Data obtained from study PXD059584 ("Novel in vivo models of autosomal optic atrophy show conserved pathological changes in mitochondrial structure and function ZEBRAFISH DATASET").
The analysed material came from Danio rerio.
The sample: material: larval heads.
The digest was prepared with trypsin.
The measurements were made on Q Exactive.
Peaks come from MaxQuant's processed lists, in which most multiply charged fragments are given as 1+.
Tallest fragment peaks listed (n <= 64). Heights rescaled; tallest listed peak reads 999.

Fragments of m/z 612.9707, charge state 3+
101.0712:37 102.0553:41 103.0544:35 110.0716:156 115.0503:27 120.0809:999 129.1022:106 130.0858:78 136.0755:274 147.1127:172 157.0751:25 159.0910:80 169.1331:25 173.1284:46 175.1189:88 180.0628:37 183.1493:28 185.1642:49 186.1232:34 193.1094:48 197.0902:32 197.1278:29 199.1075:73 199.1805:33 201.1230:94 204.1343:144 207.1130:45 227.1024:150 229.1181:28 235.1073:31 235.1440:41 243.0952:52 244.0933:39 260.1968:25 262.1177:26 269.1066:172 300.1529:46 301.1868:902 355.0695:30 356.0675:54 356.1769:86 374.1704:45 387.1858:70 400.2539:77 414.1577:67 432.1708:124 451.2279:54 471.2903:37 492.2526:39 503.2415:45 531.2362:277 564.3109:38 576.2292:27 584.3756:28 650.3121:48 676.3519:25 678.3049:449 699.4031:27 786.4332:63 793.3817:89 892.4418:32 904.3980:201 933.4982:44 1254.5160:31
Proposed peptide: HMYVFPEFSDLAVPGK (confidence 99%)
PTMs: none; Elemental formula: C87H125N19O23S; Monoisotopic mass: 1835.8916 Da; Precursor mass error: -0.7 ppm; Intensity explained: 81%; Bond coverage: 13 of 15; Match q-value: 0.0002; From protein: Endoplasmic reticulum protein 44 (erp44, Q6P3G9); Location: 328-343; Species: Danio rerio; Residues the ladder does not order: H1-M2, P6-E7
Fragment ions: [(147.1127, "y1"), (204.1343, "y2"), (301.1868, "y3"), (400.2539, "y4"), (471.2903, "y5"), (584.3756, "y6"), (699.4031, "y7"), (786.4332, "y8"), (933.4982, "y9"), (269.1066, "b2"), (432.1708, "b3"), (531.2362, "b4"), (678.3049, "b5"), (904.3980, "b7"), (129.1022, "y1-H2O"), (130.0858, "y1-NH3"), (186.1232, "y2-H2O"), (414.1577, "b3-H2O"), (503.2415, "a4"), (650.3121, "a5"), (169.1331, "internal VP-CO"), (197.1278, "internal VP"), (199.1075, "internal PE-CO"), (201.1230, "internal DL-CO"), (207.1130, "internal FS-CO"), (227.1024, "internal PE"), (229.1181, "internal DL"), (235.1073, "internal FS"), (300.1529, "internal DLA"), (374.1704, "internal FPE"), (387.1858, "internal SDLA"), (576.2292, "internal PEFSD"), (102.0553, "imm. E"), (110.0716, "imm. H"), (120.0809, "imm. F"), (136.0755, "imm. Y")]